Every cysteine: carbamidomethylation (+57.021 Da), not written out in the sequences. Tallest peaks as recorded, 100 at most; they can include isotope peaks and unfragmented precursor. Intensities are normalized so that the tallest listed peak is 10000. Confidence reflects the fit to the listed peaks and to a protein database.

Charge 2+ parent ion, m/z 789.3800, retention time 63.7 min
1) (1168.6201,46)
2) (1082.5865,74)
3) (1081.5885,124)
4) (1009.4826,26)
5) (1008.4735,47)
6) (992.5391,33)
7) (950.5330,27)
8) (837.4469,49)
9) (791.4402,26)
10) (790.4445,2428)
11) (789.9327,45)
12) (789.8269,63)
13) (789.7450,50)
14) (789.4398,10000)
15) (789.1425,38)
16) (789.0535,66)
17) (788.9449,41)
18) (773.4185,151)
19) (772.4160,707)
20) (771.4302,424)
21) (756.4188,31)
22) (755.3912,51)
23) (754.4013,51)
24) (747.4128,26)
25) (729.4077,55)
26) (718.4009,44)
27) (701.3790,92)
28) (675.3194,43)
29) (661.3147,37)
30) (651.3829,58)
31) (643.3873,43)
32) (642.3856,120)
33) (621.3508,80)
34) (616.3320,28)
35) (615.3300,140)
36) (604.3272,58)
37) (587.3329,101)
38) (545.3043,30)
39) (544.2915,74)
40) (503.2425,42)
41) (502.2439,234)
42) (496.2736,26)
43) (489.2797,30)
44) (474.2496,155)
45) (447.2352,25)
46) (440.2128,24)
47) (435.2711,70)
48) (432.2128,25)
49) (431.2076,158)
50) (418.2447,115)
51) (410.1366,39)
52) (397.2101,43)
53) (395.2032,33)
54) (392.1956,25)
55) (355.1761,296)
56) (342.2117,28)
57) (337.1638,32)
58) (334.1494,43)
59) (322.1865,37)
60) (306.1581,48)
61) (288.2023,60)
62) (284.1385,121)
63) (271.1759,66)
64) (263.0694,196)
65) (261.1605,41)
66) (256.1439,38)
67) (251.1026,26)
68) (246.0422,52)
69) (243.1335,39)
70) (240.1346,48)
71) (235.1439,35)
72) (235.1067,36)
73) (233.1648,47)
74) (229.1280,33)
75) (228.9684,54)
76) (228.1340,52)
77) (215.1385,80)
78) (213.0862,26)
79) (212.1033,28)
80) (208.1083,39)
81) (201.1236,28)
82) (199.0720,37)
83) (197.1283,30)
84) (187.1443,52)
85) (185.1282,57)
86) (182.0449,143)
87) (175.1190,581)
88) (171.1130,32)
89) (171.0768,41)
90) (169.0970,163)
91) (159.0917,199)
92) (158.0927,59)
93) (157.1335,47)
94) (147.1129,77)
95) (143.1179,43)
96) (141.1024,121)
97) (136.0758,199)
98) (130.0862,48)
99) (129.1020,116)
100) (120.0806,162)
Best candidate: DM(ox)FSPDLNPGELVK
Confidence in the match: 0.90
Modified residues: oxidation on M2 | Chemical formula: C69H108N16O24S | Precursor error: +0.7 ppm | Intensity explained: 5% | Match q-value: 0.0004 | Precursor neutral mass: 1576.745 Da
Peak assignments: 120.0806 = immonium F, 129.1020 = y1-H2O+, 130.0862 = y1-NH3+, 147.1129 = y1+, 199.0720 = b2-CH4SO+, 263.0694 = b2+, 410.1366 = b3+, 642.3856 = y6+, 643.3873 = y6+ isotope, 756.4188 = y7+, 1081.5885 = y10+, 1082.5865 = y10+ isotope, 1168.6201 = y11+

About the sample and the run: Digestion was done with trypsin. Acquired on Orbitrap Exploris 480 with HCD.